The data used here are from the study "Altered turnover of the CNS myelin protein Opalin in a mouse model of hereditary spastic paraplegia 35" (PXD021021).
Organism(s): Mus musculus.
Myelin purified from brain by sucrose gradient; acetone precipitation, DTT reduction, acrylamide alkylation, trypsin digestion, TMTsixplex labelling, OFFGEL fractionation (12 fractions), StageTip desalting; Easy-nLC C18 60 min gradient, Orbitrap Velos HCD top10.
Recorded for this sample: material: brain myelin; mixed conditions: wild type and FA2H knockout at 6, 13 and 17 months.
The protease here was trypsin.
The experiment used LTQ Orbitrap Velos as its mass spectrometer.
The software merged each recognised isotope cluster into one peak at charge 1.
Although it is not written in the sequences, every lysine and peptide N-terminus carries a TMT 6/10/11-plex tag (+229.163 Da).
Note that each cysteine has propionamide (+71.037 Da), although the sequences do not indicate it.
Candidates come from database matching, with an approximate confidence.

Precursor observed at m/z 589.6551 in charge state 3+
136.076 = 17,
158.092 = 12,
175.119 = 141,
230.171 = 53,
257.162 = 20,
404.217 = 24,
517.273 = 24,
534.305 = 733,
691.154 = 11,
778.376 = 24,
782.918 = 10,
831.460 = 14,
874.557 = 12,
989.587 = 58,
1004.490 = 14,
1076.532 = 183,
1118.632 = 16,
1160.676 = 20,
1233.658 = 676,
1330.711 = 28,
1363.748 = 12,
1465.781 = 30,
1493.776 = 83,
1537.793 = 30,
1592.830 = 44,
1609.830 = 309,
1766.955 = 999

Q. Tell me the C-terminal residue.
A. Arginine, symbol R.

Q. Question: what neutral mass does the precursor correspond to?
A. The neutral mass is 1765.943 Da, from (m/z − 1.00728) × 3.

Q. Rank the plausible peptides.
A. CLKDEDPYVR
Match confidence: confident

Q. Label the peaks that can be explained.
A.
136.076 imm Y
158.092 y1-NH3
175.119 y1
230.171 cleaved tag
257.162 y2-NH3
404.217 b1
517.273 y4-NH3
534.305 y4
778.376 y6
874.557 b3
989.587 b4
1118.632 b5
1233.658 b6
1330.711 b7
1363.748 y9
1465.781 a8
1493.776 b8
1592.830 b9
1766.955 precursor

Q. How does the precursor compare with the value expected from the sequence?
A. The mass error is -0.2 ppm, as the calculated m/z is 589.6552.

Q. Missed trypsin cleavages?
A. The count is 1, after K3.

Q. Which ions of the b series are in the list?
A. b1, b3, b4, b5, b6, b7, b8 and b9.

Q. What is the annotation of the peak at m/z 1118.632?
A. The peak at m/z 1118.632 is the ion b5, which here means the first 5 residues (CLKDE), charge 1+.